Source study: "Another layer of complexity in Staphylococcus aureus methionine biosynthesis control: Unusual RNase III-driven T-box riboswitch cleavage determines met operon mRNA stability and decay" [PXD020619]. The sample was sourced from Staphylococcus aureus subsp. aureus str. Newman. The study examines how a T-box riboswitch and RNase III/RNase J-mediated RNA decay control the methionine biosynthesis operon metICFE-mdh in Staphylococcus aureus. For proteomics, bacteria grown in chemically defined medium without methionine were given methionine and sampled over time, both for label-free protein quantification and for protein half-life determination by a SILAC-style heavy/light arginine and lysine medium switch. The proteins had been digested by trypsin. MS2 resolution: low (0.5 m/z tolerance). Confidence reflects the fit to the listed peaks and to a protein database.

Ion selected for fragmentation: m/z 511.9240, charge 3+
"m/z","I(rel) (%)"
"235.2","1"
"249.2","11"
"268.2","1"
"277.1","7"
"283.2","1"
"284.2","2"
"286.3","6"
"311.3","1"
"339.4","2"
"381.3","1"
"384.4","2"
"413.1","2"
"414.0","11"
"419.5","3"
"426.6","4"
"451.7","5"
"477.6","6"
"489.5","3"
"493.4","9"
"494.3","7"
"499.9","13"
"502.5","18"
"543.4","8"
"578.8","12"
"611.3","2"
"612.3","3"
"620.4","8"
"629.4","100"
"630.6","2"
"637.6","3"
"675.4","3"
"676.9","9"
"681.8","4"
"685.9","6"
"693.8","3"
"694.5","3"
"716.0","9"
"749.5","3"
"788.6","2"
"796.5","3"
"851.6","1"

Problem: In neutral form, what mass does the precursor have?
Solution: 1532.750 Da, calculated as (m/z − 1.00728) × 3.

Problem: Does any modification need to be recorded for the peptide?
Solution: Yes, report a heavy SILAC label on K13.

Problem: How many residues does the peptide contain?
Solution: Residue count: 13.

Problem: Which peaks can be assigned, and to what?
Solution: y2 = 284.2 | y6 = 749.5 | y9 2+ = 543.4 | y10 2+ = 578.8 | y11 2+ = 629.4 | y12 2+ = 685.9 | b2 = 277.1 | y12-H2O 2+ = 676.9 | a2 = 249.2

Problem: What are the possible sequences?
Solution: YLTAAQHGFFNEK[Label:13C(6)15N(2)] (99%)

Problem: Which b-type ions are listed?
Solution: b2.

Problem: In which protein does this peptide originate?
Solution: Glutathione peroxidase homolog BsaA (bsaA, P64290), residues 109 to 121.

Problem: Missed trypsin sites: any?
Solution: The peptide contains none.